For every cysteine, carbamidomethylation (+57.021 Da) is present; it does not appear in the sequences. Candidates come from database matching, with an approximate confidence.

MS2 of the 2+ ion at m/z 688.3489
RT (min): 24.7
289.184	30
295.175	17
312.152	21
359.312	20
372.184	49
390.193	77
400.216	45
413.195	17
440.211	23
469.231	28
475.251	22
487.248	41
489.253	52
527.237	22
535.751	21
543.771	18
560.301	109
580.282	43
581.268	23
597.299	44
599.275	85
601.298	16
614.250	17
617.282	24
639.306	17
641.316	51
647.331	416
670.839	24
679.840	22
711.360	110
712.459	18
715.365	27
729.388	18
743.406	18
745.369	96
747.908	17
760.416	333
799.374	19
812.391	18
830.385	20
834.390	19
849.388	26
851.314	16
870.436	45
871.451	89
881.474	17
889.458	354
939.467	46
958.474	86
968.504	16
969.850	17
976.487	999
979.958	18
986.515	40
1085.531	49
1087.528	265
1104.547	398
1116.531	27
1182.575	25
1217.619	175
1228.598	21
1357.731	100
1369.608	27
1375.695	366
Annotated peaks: 390.19 [y3], 560.30 [y5], 647.33 [y6], 760.42 [y7], 889.46 [y8], 976.49 [y9], 1104.55 [y10], 1217.62 [y11], 400.22 [b4], 487.25 [b5], 986.52 [b10], 372.18 [y3-H2O], 871.45 [y8-H2O], 958.47 [y9-H2O], 1087.53 [y10-NH3], 543.77 [y10-H2O 2+], 711.36 [b7-H2O], 799.37 [b8-NH3], 968.50 [b10-H2O], 679.84 [p-NH3 2+], 1375.70 [p]
ID: ASLQSELSAVQDK [99%]
Calculated mass: 1374.6991 Da
Precursor error: -11.5 ppm
Explained intensity: 76%
Bond coverage: 8 of 12
Source protein: Cell polarity protein (PDIGIT_LOCUS10827, A0A9W4XN58)
Taxon: Periconia digitata
Stretches of unproven order: A1-S2, A9-V10, Q11-K13

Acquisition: The sample comes from Periconia digitata. Experimental condition: strain: Y3 (CNCM I-4278); material: mycelium. Cleavage enzyme: trypsin. Run on timsTOF Pro.